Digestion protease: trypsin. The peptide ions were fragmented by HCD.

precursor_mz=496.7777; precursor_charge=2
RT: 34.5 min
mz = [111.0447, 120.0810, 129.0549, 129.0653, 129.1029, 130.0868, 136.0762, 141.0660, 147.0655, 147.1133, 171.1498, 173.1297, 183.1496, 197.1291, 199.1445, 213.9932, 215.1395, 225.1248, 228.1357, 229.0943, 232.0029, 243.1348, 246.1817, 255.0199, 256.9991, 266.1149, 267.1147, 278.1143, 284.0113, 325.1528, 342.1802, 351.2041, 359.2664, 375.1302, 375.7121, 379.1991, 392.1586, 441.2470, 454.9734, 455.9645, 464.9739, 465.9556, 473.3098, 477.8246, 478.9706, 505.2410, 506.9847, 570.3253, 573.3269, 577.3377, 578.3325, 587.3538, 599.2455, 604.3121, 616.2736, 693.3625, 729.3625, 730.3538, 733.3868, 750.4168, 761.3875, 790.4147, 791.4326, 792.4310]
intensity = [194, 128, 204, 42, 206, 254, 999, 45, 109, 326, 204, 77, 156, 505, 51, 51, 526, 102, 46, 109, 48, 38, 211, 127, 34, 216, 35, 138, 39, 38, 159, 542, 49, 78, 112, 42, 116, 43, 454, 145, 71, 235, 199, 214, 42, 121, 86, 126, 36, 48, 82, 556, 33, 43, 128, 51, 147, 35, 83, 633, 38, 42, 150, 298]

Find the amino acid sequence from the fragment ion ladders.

The 2+ precursor ion, m/z 496.7777, has neutral mass 991.541 Da.

We read the y series from the C-terminus, starting from water plus a proton (19.018):
y1 147.1133: +128.0955 = K
y2 246.1817: +99.0684 = V
y3 359.2664: +113.0847 = L/I
y4 473.3098: +114.0434 = N
y5 587.3538: +114.0440 = N
y6 750.4168: +163.0630 = Y
Remainder from the last y ion to MH+: 242.13 = a gap, perhaps E + L/I, or K + N

These singly charged ions give only part of the sequence: {242.13}YNNLVK. Mass does not tell L from I, so L stands for either.

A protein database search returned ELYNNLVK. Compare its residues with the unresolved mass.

Gap 242.13 -> EL (242.127)
The whole peptide comes to 991.534 Da, against 991.541 measured.

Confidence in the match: almost certain, 99%
Ions assigned: 129.1029 y1-18 | 130.0868 y1-17 | 136.0762 imm. Y | 147.1133 y1 | 215.1395 a2 | 225.1248 b2-18 | 228.1357 internal NL | 229.0943 internal NN | 243.1348 b2 | 246.1817 y2 | 278.1143 internal YN | 342.1802 internal NNL | 359.2664 y3 | 375.7121 y6^2 | 392.1586 internal YNN | 441.2470 internal NNLV | 473.3098 y4 | 505.2410 internal LYNN | 570.3253 y5-17 | 587.3538 y5 | 616.2736 b5-18 | 729.3625 b6-18 | 733.3868 y6-17 | 750.4168 y6